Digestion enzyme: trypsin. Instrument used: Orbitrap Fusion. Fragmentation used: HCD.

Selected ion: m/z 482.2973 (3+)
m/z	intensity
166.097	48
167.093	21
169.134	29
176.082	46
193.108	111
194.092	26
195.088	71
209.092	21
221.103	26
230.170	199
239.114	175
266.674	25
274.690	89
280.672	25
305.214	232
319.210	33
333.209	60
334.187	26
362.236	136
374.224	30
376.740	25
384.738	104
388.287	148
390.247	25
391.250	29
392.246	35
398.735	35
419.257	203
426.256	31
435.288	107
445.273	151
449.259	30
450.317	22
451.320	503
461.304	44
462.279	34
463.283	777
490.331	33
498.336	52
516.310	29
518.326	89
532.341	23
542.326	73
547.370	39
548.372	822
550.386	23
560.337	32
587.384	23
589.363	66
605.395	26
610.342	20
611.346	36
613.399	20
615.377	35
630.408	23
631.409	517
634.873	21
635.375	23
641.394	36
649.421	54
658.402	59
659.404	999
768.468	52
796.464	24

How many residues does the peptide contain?
8 amino acid residues.

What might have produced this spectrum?
(tmtpro)-GTPVHTPK(tmtpro) (0.99)

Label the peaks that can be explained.
451.320 is y1 | 548.372 is y2 | 274.690 is y2++ | 649.421 is y3 | 542.326 is y7++ | 362.236 is b1 | 463.283 is b2 | 560.337 is b3 | 659.404 is b4 | 796.464 is b5 | 398.735 is b5++ | 449.259 is b6++ | 631.409 is y3-H2O | 768.468 is y4-H2O | 384.738 is y4-H2O++ | 445.273 is b2-H2O | 641.394 is b4-H2O | 435.288 is a2 | 532.341 is a3 | 221.103 is int. HT-H2O | 239.114 is int. HT | 334.187 is int. PVH | 305.214 is whole tag

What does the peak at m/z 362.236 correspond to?
m/z 362.236 represents b1, namely the first residue (G), charge 1+.

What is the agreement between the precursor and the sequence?
+0.4 ppm, based on a calculated m/z of 482.2971.

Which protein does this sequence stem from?
Serine/threonine-protein kinase BRSK2 (Brsk2, D3ZML2), residues 447 to 454.